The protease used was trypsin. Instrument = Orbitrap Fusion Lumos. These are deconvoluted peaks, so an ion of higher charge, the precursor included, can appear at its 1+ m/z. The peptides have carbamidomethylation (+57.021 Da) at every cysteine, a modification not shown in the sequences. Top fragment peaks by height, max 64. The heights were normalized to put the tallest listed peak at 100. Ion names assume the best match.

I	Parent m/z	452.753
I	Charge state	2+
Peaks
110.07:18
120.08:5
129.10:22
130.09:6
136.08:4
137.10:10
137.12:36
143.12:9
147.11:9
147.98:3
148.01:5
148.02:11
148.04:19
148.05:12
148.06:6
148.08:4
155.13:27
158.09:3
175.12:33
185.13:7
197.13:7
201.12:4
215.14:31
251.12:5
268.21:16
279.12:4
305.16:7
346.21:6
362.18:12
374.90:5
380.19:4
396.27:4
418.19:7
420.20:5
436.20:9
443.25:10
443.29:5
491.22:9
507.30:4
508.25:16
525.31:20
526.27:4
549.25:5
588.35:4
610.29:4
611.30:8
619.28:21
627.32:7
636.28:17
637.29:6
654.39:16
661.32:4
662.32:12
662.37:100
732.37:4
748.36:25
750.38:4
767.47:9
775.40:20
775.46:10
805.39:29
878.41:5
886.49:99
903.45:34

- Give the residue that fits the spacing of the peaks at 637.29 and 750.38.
  Between the peaks lies a gap of 113.09, matching leucine or isoleucine (L/I), for which the residue mass is 113.08.

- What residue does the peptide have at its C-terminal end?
  K, lysine.

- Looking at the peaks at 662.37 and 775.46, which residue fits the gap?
  Peak-to-peak difference 113.09; matches leucine or isoleucine (L/I), residue mass 113.08.

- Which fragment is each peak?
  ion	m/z
y1 +K[+8.0142]	155.13
y2 +L	268.21
y3 +Q	396.27
y4 +E	525.31
y5 +H	662.37
y6 +I	775.46
b3 +EIH	380.19
b5 +EQ	637.29
b6 +L	750.38
y1-H2O	137.12
y4-H2O	507.30
b3-H2O	362.18
b4-H2O	491.22
b5-H2O	619.28
b6-H2O	732.37
a2	215.14
internal IHEQ	508.25
imm. H	110.07

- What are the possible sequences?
  1. EIHEQLK[+8.0142], probability 0.99

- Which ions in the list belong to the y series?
  y1, y2, y3, y4, y5 and y6.